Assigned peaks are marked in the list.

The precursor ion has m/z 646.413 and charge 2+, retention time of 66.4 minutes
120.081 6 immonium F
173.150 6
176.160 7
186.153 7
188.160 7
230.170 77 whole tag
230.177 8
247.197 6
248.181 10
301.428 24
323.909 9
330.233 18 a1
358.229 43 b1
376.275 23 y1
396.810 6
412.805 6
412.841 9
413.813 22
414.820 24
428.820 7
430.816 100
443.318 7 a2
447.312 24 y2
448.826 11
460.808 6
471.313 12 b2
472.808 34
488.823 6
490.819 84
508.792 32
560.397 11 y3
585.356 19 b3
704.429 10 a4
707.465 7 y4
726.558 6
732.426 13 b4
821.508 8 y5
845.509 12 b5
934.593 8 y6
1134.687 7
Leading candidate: (tmt)-QLNFLAK(tmt) [confident, 99%]
PTMs: a TMT 6/10/11-plex tag on the N-terminus and a TMT 6/10/11-plex tag on K7
Formula: C55[13C]8H104N12[15N]2O14
Calculated monoisotopic mass: 1290.8066 Da
Explained intensity: 40%
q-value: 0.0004
Precursor neutral mass: 1290.811 Da
Order not fixed by the main ion series: none

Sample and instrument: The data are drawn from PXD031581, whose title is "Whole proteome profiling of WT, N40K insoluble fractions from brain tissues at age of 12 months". The sample under study is from Mus musculus. Conditions of this sample: run type: fraction series; material: hippocampus; time: 12 months of age; extract: RIPA-insoluble fraction (8 M urea, 2% SDS); tmt mix: wild type and N40K transgenic; fraction: 34. Protease used: trypsin. Spectra were recorded on Q Exactive HF using HCD fragmentation.